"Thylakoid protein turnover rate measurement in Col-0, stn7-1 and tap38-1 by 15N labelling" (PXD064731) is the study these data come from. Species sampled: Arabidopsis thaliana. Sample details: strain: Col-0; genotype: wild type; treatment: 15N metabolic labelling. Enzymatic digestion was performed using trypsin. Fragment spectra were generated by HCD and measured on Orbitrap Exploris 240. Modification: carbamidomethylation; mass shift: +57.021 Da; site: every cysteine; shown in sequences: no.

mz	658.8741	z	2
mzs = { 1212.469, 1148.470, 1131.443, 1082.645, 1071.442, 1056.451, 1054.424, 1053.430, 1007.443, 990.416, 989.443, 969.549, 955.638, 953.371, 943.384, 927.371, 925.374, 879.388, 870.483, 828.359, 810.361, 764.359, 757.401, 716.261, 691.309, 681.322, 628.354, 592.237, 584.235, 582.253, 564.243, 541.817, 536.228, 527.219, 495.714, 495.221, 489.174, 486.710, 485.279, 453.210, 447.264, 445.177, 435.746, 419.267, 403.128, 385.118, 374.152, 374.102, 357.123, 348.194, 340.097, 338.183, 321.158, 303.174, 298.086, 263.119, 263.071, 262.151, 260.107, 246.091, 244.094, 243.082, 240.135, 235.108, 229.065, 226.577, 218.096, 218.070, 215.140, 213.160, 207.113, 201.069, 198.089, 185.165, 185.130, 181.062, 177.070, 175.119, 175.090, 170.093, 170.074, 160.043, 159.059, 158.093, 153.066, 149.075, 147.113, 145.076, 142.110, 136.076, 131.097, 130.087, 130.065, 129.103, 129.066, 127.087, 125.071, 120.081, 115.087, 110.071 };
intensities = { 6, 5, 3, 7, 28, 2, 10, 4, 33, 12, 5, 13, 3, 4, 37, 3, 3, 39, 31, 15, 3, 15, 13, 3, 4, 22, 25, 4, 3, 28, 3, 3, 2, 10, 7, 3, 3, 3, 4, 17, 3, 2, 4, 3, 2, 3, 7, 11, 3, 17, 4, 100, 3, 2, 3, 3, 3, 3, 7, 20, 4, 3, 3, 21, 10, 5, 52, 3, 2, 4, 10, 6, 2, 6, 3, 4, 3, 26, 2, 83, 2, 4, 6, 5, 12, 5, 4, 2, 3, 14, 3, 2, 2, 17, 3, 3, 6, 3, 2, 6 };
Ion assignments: 175.119 [y1 +R], 628.354 [y5], 757.401 [y6 +E], 870.483 [y7 +L], 435.746 [y7^2], 969.549 [y8 +V], 485.279 [y8^2], 1082.645 [y9 +L], 541.817 [y9^2], 235.108 [b2 +YA], 348.194 [b3 +L], 447.264 [b4 +V], 158.093 [y1-NH3], 207.113 [a2], 419.267 [a4], 136.076 [Y immonium]
Match: YALVLEPNNKR (prob. 99%)
Calculated monoisotopic mass: 1315.7248 Da; Mass error: +6.7 ppm; Backbone bonds with an ion: 6 of 10
Likely interfering peptide: NMQDM(+15.99)VEDYR, charge 2, m/z 658.77; its peaks: 246.091 [b2], 338.183 [y2], 374.152 [b3], 453.210 [y3], 489.174 [b4], 582.253 [y4], 681.322 [y5], 828.359 [y6], 943.384 [y7], 1071.442 [y8]